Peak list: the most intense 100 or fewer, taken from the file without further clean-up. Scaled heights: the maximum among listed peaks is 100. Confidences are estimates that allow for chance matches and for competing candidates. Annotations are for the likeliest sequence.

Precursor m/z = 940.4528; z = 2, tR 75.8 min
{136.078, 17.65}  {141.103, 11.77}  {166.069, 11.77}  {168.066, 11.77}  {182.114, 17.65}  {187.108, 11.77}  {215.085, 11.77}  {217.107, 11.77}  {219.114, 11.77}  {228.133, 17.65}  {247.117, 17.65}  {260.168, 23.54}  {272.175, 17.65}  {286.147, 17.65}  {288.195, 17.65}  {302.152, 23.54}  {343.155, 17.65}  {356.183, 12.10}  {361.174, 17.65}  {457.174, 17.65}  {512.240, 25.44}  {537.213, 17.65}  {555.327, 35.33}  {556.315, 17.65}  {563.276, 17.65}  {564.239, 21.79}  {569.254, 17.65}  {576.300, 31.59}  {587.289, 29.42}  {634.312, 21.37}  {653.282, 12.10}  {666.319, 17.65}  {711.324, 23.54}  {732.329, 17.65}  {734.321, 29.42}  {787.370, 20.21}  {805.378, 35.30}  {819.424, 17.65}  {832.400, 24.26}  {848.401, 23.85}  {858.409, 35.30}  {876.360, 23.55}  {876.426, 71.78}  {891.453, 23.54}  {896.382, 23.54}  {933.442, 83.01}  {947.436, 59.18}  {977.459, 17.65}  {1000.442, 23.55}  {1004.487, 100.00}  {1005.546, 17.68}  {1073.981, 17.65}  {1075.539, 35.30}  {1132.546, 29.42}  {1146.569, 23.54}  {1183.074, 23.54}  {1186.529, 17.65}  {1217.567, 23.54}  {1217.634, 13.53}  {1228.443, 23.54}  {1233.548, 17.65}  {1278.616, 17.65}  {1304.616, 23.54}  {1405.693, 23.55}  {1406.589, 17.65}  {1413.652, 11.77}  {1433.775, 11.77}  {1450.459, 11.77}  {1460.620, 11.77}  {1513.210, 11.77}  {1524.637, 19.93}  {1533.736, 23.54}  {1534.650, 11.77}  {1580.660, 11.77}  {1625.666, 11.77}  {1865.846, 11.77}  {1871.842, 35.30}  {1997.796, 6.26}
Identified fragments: b3-H2O at 302.152 | b5 at 564.239 | y6 at 576.300 | b7 at 734.321 | b8-H2O at 787.370 | b8 at 805.378 | y9 at 819.424 | b9-H2O at 858.409 | b9 at 876.426 | b10 at 947.436 | b11 at 1004.487 | y13 at 1075.539 | b13 at 1132.546 | y14 at 1146.569 | y15 at 1217.634 | b15 at 1304.616 | b16 at 1405.693 | b18 at 1533.736
Candidate peptides:
1) FTAEDVAAAAGGATATGASLQ, high
Modified residues: none | Formula: C79H126N22O31 | Calculated mass: 1878.8959 Da | Error: -2.6 ppm | Share of listed intensity explained: 35% | Cleavages seen: 12 of 20 | Precursor neutral mass: 1878.891 Da | Order taken from the database: F1-D5, T14-A15, G17-A18, S19-Q21

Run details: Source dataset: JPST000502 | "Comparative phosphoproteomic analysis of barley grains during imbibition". Conditions of this sample: organism: Hordeum vulgare; strain: Golden Promise; material: embryo; extract: phosphopeptide enrichment (HAMMOC, titania). Digestion was done with trypsin. Data acquired on TripleTOF 5600.